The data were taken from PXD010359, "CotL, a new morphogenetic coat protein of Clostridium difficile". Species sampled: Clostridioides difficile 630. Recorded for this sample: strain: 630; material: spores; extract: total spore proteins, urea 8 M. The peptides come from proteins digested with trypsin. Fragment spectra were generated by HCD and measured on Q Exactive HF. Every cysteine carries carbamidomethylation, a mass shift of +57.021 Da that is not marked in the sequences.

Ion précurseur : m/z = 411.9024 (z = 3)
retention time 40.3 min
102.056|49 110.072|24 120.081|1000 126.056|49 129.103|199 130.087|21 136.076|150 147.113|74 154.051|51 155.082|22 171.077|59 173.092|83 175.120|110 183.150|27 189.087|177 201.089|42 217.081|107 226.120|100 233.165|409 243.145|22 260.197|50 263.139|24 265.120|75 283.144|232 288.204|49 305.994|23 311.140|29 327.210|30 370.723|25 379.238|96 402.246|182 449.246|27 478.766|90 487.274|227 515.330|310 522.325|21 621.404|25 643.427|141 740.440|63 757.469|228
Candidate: FISENKLNIR, confident
Modified residues: none | Precursor error: -1.9 ppm | Intensity explained: 70% | Cleavages seen: 7 of 9 | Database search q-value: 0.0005 | From protein: Glycosyl transferase, family 2 (CD630_27730, Q183K8) | Protein's organism: Clostridioides difficile | Measured neutral mass: 1232.685 Da | Order not fixed by the main ion series: F1-I2, S3-E4
Annotated peaks: 120.081: immonium F, 233.165: a2, 515.330: y4, 757.469: y6, 487.274: y8(2+), 402.246: y3, 189.087: SE-CO internal, 643.427: y5, 175.120: y1, 217.081: SE internal, 379.238: y6(2+), 478.766: y8-NH3(2+), 740.440: y6-NH3, 288.204: y2, 102.056: immonium E, 370.723: y6-NH3(2+), 243.145: NK internal